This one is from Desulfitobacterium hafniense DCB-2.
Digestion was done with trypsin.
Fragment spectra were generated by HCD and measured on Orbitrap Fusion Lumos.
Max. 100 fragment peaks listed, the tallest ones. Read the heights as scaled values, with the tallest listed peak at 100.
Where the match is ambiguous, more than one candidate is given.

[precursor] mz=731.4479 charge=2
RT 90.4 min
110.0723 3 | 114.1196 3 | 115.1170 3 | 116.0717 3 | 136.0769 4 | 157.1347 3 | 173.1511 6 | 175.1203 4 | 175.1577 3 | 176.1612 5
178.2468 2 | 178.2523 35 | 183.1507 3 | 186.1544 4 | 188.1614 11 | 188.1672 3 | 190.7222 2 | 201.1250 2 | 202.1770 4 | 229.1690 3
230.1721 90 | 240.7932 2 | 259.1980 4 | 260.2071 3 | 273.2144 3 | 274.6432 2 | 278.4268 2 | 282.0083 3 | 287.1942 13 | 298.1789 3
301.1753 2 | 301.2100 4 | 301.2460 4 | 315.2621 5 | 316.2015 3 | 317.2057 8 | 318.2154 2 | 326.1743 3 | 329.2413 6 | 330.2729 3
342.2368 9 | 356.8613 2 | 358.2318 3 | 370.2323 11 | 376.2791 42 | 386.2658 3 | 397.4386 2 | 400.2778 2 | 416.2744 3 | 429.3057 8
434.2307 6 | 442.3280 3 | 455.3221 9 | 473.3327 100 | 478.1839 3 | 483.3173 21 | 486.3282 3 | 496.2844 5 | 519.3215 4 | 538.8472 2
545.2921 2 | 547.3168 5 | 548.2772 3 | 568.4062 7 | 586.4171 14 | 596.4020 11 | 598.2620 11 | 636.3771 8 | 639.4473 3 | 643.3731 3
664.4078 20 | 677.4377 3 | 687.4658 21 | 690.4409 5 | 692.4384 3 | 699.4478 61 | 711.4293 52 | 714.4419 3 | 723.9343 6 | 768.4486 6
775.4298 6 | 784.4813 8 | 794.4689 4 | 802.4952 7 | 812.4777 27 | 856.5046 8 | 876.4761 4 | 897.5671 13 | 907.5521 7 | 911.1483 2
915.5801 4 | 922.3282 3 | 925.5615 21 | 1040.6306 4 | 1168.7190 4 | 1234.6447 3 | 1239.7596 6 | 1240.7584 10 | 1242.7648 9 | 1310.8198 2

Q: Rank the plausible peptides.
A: [+229.1629]-GM[+15.9949]LLDTLPK[+229.1629] - 99%

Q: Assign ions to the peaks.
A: 473.3327 (y2); 230.1721 (intact tag); 699.4478 (precursor-CH4SO^2); 711.4293 (b5-CH4SO); 376.2791 (y1); 812.4777 (b6-CH4SO); 925.5615 (b7-CH4SO); 483.3173 (b3-CH4SO); 687.4658 (y4); 586.4171 (y3); 287.1942 (b1); 897.5671 (y6-H2O); 596.4020 (b4-CH4SO); 370.2323 (b2-CH4SO); 455.3221 (y2-H2O); 784.4813 (y5-H2O); 802.4952 (y5); 568.4062 (y3-H2O); 434.2307 (b2); 775.4298 (b5); 547.3168 (b3); 876.4761 (b6); 519.3215 (a3); 259.1980 (a1); 915.5801 (y6)